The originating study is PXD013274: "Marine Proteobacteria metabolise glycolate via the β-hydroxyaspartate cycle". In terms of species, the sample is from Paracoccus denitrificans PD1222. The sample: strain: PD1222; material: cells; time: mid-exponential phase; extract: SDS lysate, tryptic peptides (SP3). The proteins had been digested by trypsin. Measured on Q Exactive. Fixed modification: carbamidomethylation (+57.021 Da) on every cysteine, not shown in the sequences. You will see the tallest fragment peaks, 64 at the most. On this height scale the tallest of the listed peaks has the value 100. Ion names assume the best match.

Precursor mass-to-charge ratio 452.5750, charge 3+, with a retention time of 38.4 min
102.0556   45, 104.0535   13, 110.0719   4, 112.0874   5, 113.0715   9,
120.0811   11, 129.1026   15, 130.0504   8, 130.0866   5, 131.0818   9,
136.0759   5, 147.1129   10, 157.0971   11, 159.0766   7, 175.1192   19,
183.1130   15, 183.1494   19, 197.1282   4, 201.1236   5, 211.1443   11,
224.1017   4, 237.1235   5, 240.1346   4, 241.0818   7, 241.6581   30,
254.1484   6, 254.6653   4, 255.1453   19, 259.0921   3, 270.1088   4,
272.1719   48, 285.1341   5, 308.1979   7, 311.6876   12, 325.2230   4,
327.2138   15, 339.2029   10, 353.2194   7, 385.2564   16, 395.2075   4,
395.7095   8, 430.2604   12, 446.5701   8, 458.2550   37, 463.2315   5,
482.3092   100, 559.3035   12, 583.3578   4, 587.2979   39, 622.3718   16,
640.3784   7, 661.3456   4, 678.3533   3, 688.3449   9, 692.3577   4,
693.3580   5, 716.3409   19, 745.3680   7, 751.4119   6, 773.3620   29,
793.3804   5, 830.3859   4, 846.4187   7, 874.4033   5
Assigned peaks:
- y1 +R, 175.1192
- y2 +P, 272.1719
- y3 +L, 385.2564
- y4 +P, 482.3092
- y4++, 241.6581
- y5 +T, 583.3578
- y6 +G, 640.3784
- b3 +RLG, 327.2138
- b4 +M, 458.2550
- b5 +E, 587.2979
- b6 +E, 716.3409
- b7 +G, 773.3620
- b8 +T, 874.4033
- y2-NH3, 255.1453
- y6-H2O, 622.3718
- y6-H2O++, 311.6876
- y7-H2O, 751.4119
- a4, 430.2604
- a5, 559.3035
- a6, 688.3449
- a7, 745.3680
- a8, 846.4187
- parent-H2O+++, 446.5701
- GT-CO internal, 131.0818
- GT internal, 159.0766
- PL-CO internal, 183.1494
- PL internal, 211.1443
- EE-H2O internal, 241.0818
- EE internal, 259.0921
- PLP internal, 308.1979
- imm(E), 102.0556
- imm(M), 104.0535
- imm(R-NH3), 112.0874
Best match: RLGMEEGTPLPR
Estimated probability: 99%
PTMs: none
Chemical formula: C57H98N18O18S
Theoretical neutral mass: 1354.7027 Da
Error: +0.3 ppm
Matched intensity: 76%
Protein match: Phosphoribosylaminoimidazole-succinocarboxamide synthase (purC, A1B601)
Organism: Paracoccus denitrificans
Measured neutral mass: 1354.703 Da
Residues the ladder does not order: R1-G3